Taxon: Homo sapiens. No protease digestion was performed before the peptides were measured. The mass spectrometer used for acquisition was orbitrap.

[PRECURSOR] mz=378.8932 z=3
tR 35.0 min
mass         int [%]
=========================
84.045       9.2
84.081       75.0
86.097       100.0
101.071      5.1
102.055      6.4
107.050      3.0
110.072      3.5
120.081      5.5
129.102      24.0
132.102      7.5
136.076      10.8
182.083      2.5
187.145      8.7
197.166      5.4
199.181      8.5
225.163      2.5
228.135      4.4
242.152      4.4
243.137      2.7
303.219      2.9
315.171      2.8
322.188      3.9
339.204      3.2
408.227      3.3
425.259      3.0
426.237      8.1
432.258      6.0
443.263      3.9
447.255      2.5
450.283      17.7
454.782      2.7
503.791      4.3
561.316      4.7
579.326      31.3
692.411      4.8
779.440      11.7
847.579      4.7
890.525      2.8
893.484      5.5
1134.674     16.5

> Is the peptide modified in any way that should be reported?
No, none to report.

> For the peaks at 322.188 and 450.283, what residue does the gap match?
Measured gap 128.095 versus residue mass 128.095: a match to lysine (K).

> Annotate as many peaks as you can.
m/z 322.188: y2
m/z 450.283: y3
m/z 579.326: y4
m/z 692.411: y5
m/z 779.440: y6
m/z 893.484: y7
m/z 503.791: y8^2
m/z 443.263: b4
m/z 561.316: y4-18
m/z 225.163: b2-17
m/z 339.204: b3-17
m/z 426.237: b4-17
m/z 228.135: int. IN
m/z 84.045: immonium E-18
m/z 84.081: immonium K-17
m/z 86.097: immonium L/I
m/z 102.055: immonium E
m/z 120.081: immonium F

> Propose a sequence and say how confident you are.
KINSIEKRF - almost certain, 99%

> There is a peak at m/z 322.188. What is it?
m/z 322.188 is labelled y2, which refers to the last 2 residues (RF), charge 1+.

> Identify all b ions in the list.
b4.